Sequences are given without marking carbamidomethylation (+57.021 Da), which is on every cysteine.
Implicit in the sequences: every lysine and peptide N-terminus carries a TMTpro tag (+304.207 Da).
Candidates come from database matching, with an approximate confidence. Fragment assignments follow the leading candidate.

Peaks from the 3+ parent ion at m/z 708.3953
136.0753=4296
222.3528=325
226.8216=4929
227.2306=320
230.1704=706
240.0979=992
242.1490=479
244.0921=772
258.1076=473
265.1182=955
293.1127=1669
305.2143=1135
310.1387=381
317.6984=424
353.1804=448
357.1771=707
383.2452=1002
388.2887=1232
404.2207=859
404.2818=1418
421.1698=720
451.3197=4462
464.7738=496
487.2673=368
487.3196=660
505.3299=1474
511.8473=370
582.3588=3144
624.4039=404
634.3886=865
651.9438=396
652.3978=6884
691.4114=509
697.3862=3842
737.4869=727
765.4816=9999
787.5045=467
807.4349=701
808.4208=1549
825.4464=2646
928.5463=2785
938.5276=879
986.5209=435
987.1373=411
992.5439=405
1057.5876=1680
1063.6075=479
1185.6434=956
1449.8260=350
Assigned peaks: 451.3197 is y1 | 582.3588 is y2 | 697.3862 is y3 | 825.4464 is y4 | 938.5276 is y5 | 404.2818 is b1 | 505.3299 is b2 | 652.3978 is b3 | 765.4816 is b4 | 928.5463 is b5 | 1057.5876 is b6 | 1185.6434 is b7 | 807.4349 is y4-H2O | 808.4208 is y4-NH3 | 404.2207 is y4-H2O++ | 487.3196 is b2-H2O | 634.3886 is b3-H2O | 624.4039 is a3 | 737.4869 is a4 | 240.0979 is internal-EQ-H2O | 242.1490 is internal-QI | 244.0921 is internal-QD | 258.1076 is internal-EQ | 265.1182 is internal-YE-CO | 293.1127 is internal-YE | 357.1771 is internal-IQD | 421.1698 is internal-YEQ | 136.0753 is imm. Y | 305.2143 is tag ion
Call: VTFIYEQIQDMK
Chance of being right: 0.99
Also possible: -
PTMs: only the fixed ones
Calculated monoisotopic mass: 2122.1630 Da
Explained intensity: 80%
Protein: Deoxyribodipyrimidine photolyase-class I (phr, Q6ML17)
Protein positions: 53-64
Organism: Bdellovibrio bacteriovorus
Residues the ladder does not order: none

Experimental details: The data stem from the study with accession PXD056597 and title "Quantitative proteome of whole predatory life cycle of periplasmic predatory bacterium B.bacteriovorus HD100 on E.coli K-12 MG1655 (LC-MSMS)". Source species: Bdellovibrio bacteriovorus HD100. Sample details: strain: HD100 and K-12 MG1655; material: cell pellet; genotype: wild type; medium: Ca/HEPES buffer. Proteins were digested with trypsin. The instrument was Orbitrap Fusion Lumos.